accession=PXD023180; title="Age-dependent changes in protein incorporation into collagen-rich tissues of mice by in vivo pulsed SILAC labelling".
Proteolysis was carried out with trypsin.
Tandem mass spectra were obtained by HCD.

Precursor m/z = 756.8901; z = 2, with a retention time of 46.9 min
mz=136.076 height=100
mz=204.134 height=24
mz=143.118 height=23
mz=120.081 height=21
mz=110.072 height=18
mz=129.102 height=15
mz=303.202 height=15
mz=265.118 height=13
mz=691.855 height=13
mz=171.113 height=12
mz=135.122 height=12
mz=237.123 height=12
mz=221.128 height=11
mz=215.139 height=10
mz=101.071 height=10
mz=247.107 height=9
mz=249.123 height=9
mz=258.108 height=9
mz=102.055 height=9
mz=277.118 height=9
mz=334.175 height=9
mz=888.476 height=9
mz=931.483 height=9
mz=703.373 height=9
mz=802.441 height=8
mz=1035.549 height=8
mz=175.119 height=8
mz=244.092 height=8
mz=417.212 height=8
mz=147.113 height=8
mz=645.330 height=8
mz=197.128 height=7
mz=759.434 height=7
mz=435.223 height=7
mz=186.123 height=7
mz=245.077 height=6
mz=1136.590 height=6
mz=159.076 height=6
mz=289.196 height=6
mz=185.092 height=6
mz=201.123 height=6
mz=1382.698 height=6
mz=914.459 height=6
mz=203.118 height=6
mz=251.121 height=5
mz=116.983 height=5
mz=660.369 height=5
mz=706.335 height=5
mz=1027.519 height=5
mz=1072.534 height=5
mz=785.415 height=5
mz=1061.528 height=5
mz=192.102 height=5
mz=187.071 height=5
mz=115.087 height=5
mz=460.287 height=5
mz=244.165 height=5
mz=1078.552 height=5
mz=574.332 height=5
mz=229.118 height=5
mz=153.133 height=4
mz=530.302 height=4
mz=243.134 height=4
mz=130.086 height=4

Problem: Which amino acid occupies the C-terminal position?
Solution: That is lysine (K).

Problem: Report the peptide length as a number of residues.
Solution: A total of 13 residues.

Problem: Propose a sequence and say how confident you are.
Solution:
- GLYTFEVENR(cit)VGK: 0.90

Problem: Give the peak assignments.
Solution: y1 at 147.113, y2 at 204.134, y3 at 303.202, y4 at 460.287, y5 at 574.332, y6 at 703.373, y7 at 802.441, y8 at 931.483, y9 at 1078.552, b2 at 171.113, b3 at 334.175, b4 at 435.223, y1-H2O at 129.102, y1-NH3 at 130.086, y2-H2O at 186.123, y7-NH3 at 785.415, y8-NH3 at 914.459, y9-NH3 at 1061.528, b4-H2O at 417.212, a2 at 143.118, int(EV-CO) at 201.123, int(TF-CO) at 221.128, int(EV) at 229.118, int(YT-CO) at 237.123, int(EN) at 244.092, int(YT-H2O) at 247.107, int(TF) at 249.123, int(YT) at 265.118, int(FE) at 277.118, imm. E at 102.055, imm. F at 120.081, imm. Y at 136.076